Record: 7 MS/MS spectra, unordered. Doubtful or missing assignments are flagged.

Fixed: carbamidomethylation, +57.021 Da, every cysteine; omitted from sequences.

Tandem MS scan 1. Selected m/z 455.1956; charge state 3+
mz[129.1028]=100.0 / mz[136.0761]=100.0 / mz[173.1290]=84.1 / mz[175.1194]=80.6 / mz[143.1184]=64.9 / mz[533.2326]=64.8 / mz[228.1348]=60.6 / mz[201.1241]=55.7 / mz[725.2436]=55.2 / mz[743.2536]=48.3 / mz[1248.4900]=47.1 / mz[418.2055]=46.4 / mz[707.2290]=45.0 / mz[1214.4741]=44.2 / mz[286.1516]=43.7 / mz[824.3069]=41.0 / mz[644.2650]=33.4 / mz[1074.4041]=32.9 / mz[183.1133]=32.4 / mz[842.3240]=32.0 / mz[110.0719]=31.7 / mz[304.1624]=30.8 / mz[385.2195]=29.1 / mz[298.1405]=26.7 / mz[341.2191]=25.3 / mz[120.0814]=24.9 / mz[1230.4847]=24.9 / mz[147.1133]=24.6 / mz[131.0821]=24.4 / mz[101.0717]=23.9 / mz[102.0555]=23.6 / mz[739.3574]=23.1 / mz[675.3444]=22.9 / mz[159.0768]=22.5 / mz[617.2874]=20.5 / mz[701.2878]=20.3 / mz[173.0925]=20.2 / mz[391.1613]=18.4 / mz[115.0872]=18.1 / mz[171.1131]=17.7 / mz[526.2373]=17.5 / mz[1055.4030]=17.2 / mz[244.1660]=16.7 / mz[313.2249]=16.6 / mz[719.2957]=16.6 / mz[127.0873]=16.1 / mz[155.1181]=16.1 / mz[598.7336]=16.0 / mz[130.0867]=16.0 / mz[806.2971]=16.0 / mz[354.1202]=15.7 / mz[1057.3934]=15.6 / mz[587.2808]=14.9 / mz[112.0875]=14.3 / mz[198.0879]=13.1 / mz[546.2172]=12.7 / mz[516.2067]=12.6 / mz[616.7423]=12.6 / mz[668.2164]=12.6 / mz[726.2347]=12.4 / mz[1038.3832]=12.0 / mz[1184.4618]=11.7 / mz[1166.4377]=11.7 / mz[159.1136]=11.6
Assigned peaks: Imm-Y 136.0761, a(2) 173.1290, y(1) 175.1194, y(4) 533.2326, b(2) 201.1241, y(6)-H2O 725.2436, y(6) 743.2536, y(3) 418.2055, y(2)-H2O 286.1516, y(7)-H2O 824.3069, y(9)-H2O 1074.4041, b(2)-H2O 183.1133, y(7) 842.3240, y(2) 304.1624, internal SA-CO 131.0821, Imm-E 102.0555, internal SA 159.0768, a(3) 244.1660, Imm-R-NH3 112.0875, y(4)-NH3 516.2067, y(11)-H2O^2 616.7423, y(5)-H2O 668.2164, y(6)-NH3 726.2347
Matches:
#1 LSASYVGEDNER with an aluminium ion in place of three protons (+23.958 Da) (unlocalised) | 0.90

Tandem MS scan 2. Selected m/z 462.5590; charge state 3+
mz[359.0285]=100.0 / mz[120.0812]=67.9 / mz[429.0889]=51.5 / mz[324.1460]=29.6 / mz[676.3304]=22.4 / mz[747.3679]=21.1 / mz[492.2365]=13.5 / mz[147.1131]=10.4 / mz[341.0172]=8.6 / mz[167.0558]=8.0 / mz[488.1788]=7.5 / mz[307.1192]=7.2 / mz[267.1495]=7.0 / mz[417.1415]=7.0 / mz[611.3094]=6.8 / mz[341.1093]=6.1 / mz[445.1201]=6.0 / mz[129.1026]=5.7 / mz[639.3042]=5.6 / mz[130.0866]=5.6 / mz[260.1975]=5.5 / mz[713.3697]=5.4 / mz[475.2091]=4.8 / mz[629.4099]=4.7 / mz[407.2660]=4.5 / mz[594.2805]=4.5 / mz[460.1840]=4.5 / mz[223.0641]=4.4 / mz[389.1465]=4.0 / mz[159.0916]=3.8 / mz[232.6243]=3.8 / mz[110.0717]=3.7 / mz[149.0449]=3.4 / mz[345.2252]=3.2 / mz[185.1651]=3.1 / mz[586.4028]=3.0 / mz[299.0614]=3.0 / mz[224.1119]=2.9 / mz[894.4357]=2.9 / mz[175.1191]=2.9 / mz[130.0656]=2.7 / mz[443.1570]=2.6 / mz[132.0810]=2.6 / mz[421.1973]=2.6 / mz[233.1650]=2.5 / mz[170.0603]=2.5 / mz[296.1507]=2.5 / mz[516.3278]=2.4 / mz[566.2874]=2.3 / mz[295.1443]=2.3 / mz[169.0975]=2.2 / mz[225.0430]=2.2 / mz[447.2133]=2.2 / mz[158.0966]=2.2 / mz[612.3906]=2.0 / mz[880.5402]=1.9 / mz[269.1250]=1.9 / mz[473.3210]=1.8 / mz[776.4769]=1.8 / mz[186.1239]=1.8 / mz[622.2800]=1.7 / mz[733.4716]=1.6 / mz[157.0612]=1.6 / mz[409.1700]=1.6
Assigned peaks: Imm-F 120.0812, b(2) 324.1460, y(6) 676.3304, y(7) 747.3679, b(4) 492.2365, y(1) 147.1131, internal D[Dehydrated]GDF 417.1415, a(5) 611.3094, internal AD[Dehydrated]GD 341.1093, y(1)-H2O 129.1026, b(5) 639.3042, y(1)-NH3 130.0866, y(2) 260.1975, y(3) 407.2660, Imm-W 159.0916, Imm-H 110.0717, y(8) 894.4357, b(3) 421.1973, a(2) 296.1507
Matches:
#1 WHPAFAD[Dehydrated]GDFIK | 0.45
#2 WHPAFADGD[Dehydrated]FIK | 0.45
The fragments leave the site open.

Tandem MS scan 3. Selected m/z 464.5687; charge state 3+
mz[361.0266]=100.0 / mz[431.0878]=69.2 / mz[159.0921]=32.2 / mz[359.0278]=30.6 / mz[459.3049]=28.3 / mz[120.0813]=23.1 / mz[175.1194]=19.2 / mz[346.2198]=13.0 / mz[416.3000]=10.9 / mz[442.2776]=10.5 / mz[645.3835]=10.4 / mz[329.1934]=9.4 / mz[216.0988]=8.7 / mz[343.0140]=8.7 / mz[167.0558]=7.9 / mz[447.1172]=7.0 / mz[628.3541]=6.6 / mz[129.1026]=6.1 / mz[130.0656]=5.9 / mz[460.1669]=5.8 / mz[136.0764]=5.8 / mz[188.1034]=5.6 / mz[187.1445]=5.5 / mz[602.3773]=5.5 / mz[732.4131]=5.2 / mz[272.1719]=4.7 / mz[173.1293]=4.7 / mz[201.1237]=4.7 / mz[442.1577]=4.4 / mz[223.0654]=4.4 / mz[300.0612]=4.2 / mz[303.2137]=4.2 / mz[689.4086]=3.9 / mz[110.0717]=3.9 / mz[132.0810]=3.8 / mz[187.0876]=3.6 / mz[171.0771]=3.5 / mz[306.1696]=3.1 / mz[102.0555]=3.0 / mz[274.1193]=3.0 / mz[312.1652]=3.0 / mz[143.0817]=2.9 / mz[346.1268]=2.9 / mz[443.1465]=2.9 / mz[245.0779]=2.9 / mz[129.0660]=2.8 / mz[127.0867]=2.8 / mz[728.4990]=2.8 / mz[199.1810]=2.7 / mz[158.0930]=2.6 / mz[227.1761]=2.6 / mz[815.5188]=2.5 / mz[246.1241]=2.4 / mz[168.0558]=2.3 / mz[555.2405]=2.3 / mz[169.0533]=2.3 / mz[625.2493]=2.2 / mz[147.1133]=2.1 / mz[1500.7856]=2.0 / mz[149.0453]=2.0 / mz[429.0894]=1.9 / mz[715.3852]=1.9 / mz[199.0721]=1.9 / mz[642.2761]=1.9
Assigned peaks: Imm-W 159.0921, y(3) 459.3049, y(1) 175.1194, y(2) 346.2198, y(3)-NH3 442.2776, y(4) 645.3835, y(2)-NH3 329.1934, b(2) 216.0988, y(4)-NH3 628.3541, b(4) 460.1669, a(2) 188.1034, y(5) 732.4131, b(4)-H2O 442.1577, Imm-E 102.0555, internal TED 346.1268, b(4)-NH3 443.1465, y(1)-NH3 158.0930, b(5)-H2O 555.2405, y(5)-NH3 715.3852, b(2)-NH3 199.0721, b(6)-H2O 642.2761
Matches:
#1 NTEDLSSWLK[Carbamyl]R | 0.90
Order not shown by the fragments: N1-T2, E3-D4, L5-S6

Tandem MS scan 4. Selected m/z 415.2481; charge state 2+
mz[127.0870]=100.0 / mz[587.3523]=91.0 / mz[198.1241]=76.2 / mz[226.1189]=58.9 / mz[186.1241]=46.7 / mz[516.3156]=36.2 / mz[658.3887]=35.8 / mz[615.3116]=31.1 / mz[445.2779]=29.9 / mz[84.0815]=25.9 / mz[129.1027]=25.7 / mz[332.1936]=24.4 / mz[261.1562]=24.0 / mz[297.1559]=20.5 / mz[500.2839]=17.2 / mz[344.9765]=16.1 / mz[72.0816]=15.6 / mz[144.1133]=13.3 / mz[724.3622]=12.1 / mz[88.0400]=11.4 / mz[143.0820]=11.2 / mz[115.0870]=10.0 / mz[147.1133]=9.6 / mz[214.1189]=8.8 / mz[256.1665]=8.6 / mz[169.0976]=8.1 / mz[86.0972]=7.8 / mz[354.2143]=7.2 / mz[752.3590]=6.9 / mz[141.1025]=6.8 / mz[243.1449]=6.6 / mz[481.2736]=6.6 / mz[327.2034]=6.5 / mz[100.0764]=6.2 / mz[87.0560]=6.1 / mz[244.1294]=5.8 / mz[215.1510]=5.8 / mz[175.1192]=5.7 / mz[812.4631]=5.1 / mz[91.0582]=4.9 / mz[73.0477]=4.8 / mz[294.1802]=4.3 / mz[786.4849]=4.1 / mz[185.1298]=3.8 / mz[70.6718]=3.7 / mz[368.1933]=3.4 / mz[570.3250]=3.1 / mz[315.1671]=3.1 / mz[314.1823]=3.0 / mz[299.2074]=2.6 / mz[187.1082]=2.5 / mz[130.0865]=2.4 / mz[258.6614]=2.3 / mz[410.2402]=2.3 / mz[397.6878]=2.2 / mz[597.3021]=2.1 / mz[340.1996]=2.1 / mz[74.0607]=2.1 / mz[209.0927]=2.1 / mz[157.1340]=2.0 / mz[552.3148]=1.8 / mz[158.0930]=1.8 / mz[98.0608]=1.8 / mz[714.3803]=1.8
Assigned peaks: y(6) 587.3523, b(2)-NH3 226.1189, y(5) 516.3156, y(7) 658.3887, y(4) 445.2779, Imm-K-NH3 84.0815, y(1)-H2O 129.1027, y(3) 332.1936, y(2) 261.1562, b(3)-NH3 297.1559, a(1) 144.1133, internal AA 143.0820, internal AA-CO 115.0870, y(1) 147.1133, internal AAA 214.1189, internal AAL 256.1665, Imm-L/I 86.0972, b(2) 243.1449, b(5)-NH3 481.2736, internal AAAL 327.2034, Imm-N 87.0560, y(2)-NH3 244.1294, a(2) 215.1510, y(6)^2 294.1802, internal AL 185.1298, b(4)-NH3 368.1933, y(6)-NH3 570.3250, y(3)-NH3 315.1671, b(3) 314.1823, y(1)-NH3 130.0865, y(5)^2 258.6614, internal AL-CO 157.1340, b(6)-NH3 552.3148
Matches:
#1 K[Carbamyl]AAALANK | 0.80
#2 [Carbamyl]-KAAALANK | 0.10
The fragments leave the site open.

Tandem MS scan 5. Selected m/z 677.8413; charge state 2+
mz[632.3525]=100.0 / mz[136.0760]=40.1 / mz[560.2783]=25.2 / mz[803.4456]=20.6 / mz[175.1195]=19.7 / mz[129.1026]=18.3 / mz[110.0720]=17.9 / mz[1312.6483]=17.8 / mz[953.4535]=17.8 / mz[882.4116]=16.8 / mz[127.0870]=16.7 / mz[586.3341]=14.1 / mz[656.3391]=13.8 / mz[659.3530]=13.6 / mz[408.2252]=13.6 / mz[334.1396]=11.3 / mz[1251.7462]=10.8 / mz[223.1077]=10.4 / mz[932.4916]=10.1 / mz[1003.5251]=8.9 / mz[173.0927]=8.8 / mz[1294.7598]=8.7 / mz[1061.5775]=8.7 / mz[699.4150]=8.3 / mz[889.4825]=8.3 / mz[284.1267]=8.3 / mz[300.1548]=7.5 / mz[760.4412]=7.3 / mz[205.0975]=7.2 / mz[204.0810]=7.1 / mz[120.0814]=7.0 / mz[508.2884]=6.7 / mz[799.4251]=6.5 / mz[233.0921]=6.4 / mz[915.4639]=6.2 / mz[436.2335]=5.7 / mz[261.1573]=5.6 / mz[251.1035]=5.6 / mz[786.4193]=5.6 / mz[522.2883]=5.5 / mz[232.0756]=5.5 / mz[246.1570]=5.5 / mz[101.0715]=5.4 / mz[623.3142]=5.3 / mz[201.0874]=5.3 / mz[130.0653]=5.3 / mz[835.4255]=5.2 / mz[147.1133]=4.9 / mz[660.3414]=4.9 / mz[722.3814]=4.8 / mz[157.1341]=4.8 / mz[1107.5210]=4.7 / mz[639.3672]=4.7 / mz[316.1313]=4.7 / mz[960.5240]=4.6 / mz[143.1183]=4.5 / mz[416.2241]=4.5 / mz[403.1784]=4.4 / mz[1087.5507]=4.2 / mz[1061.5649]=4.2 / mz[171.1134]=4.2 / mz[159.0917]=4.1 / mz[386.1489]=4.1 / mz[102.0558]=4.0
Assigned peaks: y(5) 632.3525, Imm-Y 136.0760, y(6) 803.4456, y(1) 175.1195, b(3)-H2O 334.1396, a(2) 223.1077, y(7) 932.4916, y(8) 1003.5251, Imm-F 120.0814, b(2)-H2O 233.0921, y(7)-NH3 915.4639, y(3) 436.2335, b(2) 251.1035, y(6)-NH3 786.4193, y(9)-NH3 1087.5507, Imm-E 102.0558
Matches:
#1 YSTAEK[Carbamyl]PVFNR | 0.90
Order not shown by the fragments: Y1-S2, P7-V8, F9-N10

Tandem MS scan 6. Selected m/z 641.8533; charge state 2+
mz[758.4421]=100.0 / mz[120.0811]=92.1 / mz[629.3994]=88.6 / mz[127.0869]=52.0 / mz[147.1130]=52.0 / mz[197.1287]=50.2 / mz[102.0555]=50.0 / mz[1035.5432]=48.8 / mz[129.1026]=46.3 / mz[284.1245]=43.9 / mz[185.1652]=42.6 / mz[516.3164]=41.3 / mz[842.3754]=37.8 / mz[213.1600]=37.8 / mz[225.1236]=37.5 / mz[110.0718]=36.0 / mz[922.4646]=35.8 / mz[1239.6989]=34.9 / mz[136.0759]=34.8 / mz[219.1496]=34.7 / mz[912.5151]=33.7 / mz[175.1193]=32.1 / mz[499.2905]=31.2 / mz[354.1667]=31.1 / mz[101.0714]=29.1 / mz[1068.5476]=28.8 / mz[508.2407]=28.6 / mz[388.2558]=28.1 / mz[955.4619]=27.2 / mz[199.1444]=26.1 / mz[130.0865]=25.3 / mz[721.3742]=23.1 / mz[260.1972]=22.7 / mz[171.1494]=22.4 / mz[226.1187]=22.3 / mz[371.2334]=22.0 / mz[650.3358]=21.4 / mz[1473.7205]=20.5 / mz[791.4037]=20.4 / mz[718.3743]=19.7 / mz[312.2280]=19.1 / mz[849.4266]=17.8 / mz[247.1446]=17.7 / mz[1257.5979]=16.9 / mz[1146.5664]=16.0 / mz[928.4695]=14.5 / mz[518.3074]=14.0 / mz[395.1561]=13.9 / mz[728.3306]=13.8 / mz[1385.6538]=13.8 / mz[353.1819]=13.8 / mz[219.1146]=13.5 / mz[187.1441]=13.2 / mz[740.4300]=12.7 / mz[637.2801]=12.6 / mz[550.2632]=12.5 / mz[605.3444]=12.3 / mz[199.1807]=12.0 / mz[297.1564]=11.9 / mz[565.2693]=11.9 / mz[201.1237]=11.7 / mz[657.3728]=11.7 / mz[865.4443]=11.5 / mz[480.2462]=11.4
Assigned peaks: Imm-F 120.0811, Imm-E 102.0555, a(2) 185.1652, y(7) 842.3754, b(2) 213.1600, Imm-Y 136.0759, y(1) 175.1193, y(9) 1068.5476, y(8) 955.4619, y(6) 728.3306, y(5) 565.2693
Matches:
#1 LVLLNYFGEGR with an M+2 precursor | 0.80

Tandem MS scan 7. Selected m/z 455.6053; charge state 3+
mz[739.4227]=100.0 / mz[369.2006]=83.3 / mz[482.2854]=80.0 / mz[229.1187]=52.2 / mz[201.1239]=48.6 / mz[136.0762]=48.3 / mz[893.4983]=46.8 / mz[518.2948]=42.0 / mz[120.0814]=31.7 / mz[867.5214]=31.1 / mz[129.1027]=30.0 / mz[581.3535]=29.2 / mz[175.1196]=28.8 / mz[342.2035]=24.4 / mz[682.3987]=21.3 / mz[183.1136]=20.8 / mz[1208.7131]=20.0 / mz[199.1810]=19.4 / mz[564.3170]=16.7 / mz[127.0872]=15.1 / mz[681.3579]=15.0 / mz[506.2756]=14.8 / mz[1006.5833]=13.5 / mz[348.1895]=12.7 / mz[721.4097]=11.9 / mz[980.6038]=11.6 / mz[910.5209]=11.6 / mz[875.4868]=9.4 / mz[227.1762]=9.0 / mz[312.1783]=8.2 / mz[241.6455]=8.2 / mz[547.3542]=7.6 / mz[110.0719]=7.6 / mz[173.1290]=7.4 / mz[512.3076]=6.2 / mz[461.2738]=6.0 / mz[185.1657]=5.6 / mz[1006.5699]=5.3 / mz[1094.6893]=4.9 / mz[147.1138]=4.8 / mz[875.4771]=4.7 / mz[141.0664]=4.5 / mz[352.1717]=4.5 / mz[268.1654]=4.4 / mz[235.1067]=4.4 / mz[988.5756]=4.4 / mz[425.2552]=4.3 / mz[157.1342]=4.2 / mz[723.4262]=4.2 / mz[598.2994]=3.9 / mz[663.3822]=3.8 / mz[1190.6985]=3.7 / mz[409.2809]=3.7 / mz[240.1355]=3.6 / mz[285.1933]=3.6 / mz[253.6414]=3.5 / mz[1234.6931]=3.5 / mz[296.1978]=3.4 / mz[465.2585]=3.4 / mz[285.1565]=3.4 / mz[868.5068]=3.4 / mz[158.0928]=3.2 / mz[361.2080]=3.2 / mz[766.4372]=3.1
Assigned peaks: y(7) 739.4227, y(3) 369.2006, y(4) 482.2854, b(2) 229.1187, a(2) 201.1239, y(8)-NH3 893.4983, y(5) 581.3535, y(1) 175.1196, b(3) 342.2035, y(6) 682.3987, internal LL-CO 199.1810, y(9)-NH3 1006.5833, y(7)-H2O 721.4097, y(8) 910.5209, internal LL 227.1762, y(2) 312.1783, y(4)^2 241.6455, Imm-H 110.0719, y(9)^2 512.3076, y(3)-NH3 352.1717, b(11) 1190.6985, internal LK[Carbamyl] 285.1933, y(11)-NH3 1234.6931, y(4)-NH3 465.2585, y(1)-NH3 158.0928, y(7)-H2O^2 361.2080
Matches:
#1 LDLLK[Carbamyl]GTVIGHR | 0.90
Order not shown by the fragments: L1-D2

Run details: Organism of origin: Enterobacter cloacae. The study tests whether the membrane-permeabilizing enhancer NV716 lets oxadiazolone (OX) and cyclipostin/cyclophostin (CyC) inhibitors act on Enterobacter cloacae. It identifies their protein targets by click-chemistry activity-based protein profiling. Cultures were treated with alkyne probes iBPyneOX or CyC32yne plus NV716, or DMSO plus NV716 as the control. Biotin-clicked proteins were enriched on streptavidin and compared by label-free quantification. Cells treated overnight with probe plus NV716 were bead-lysed, clicked to desthiobiotin-PEG3-azide and enriched on streptavidin. Proteins ran briefly into a NuPAGE gel and were trypsin digested. LC-MS/MS ran on a Q Exactive Plus with HCD, label-free quantification. Cleavage enzyme: trypsin. Data were collected on Q Exactive Plus. The peak lists were processed by MaxQuant, which moves fragments of known charge to their 1+ m/z.